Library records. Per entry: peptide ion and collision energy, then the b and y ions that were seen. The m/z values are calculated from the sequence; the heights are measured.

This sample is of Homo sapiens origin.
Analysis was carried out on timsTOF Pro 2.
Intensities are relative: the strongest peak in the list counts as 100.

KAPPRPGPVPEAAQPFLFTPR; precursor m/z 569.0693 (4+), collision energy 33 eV
272.172 30 y2
373.219 15 y3
439.250 28 y7++
450.774 27 b9++
503.279 31 y8++
520.288 27 y4
563.822 21 b11++
599.341 48 b12++
633.372 24 y5
634.859 27 b13++
698.888 44 b14++
704.420 20 b7
780.440 12 y6
801.473 16 b8
862.462 27 y16++
877.491 100 b17++
877.493 48 y7
900.541 14 b9
1005.552 14 y8
1076.589 11 y9
1126.637 12 b11
1197.674 13 b12
1268.711 9 b13

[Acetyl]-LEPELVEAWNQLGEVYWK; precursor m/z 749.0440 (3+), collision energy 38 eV
298.166 88 y4++
697.349 99 y11++
781.388 92 y6
852.435 100 b7
1022.531 45 y8
1136.573 54 y9
1223.594 55 b10
1464.737 62 b12

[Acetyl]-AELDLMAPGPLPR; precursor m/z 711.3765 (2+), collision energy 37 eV
243.098 17 b2
272.172 21 y2
356.182 9 b3
471.209 48 b4
482.309 10 y4
539.330 13 y5
584.293 44 b5
636.383 100 y6
707.420 87 y7
715.333 9 b6
786.370 8 b7
838.460 66 y8
951.544 11 y9
1066.571 19 y10
1179.655 5 y11
1308.698 12 y12

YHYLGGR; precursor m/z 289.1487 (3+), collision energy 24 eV
232.140 87 y2
289.162 61 y3
301.130 100 b2
402.246 48 y4
464.193 61 b3
565.309 70 y5

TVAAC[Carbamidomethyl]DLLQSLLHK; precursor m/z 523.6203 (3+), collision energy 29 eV
272.160 16 b3
284.172 8 y2
397.256 9 y3
503.228 10 b5
510.340 10 y4
597.372 35 y5
613.832 20 y10++
618.255 17 b6
649.350 18 y11++
684.869 100 y12++
725.430 19 y6
731.339 24 b7
734.403 16 y13++
838.515 22 y7
844.423 13 b8
951.599 28 y8
972.482 10 b9
1066.625 6 y9
1226.656 6 y10
1297.693 9 y11

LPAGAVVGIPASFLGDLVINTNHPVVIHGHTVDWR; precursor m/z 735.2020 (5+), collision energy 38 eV
509.308 100 b6
608.377 55 b7
665.398 71 b8
676.341 40 y5
778.482 88 b9
870.422 83 y7
998.019 23 y17++
1007.481 56 y8

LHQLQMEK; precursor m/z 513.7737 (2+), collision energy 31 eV
379.209 100 b3
407.196 82 y3
620.352 98 b5
648.339 55 y5
751.392 40 b6
776.397 88 y6
880.435 61 b7
913.456 55 y7

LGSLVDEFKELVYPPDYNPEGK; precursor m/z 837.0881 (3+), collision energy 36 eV
470.297 41 b5
508.738 100 y9++
544.273 27 y5
590.269 59 y10++
665.866 41 b12++
714.367 20 b7
795.924 22 b14++
824.914 43 y14++
861.435 39 b8
919.416 19 y8
989.530 27 b9
1016.468 30 y9
1020.483 40 y17++
1070.018 41 y18++
1126.560 41 y19++
1179.532 29 y10
1231.657 27 b11
1330.725 25 b12
1493.789 4 b13

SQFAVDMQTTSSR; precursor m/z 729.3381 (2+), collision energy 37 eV
434.203 100 b4
450.231 89 y4
679.337 59 y6
810.377 71 y7
925.404 65 y8
1024.473 38 y9
1095.510 33 y10

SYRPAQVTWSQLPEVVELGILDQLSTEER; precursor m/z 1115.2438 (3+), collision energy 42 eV
252.632 5 b4++
534.252 65 y4
575.294 45 b5
621.284 69 y5
652.823 46 b11++
687.367 49 y12++
709.365 47 b12++
734.368 33 y6
862.427 42 y7
871.947 24 b15++
921.481 39 b16++
964.005 26 y17++
977.453 36 y8
986.002 34 b17++
1042.544 100 b18++
1071.055 33 b19++
1089.548 14 b9
1090.537 32 y9
1127.597 49 b20++
1128.092 50 y20++
1184.139 39 b21++
1241.652 31 b22++
1260.643 36 y11
1304.638 39 b11
1305.682 41 b23++
1362.224 57 b24++
1417.722 53 b12

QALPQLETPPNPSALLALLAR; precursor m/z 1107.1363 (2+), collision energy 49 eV
313.187 100 b3
410.240 44 b4
651.382 56 b6
780.425 61 b7
881.473 82 b8
1024.651 47 y10
1235.747 44 y12
1332.800 82 y13
1562.890 33 y15

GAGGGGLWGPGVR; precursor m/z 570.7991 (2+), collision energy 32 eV
428.262 46 y4
485.283 100 y5
656.315 60 b8
671.362 53 y6
784.446 72 y7
841.468 42 y8

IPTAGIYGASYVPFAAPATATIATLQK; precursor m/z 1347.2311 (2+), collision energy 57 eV
275.171 100 y2
440.250 77 b5
489.303 33 y4
553.334 52 b6
560.340 28 y5
716.398 12 b7
773.419 47 b8
774.472 42 y7
844.456 52 b9
845.509 31 y8
931.488 50 b10
946.557 29 y9
1094.552 29 b11
1114.647 32 y11
1185.684 43 y12
1193.620 16 b12
1256.721 26 y13
1500.842 5 y15

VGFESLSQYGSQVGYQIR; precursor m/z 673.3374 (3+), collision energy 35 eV
433.208 33 b4
579.325 25 y4
636.346 32 y5
735.415 100 y6
848.415 26 b8
863.473 30 y7
931.458 23 y16++
950.505 24 y8
1007.527 38 y9
1011.478 15 b9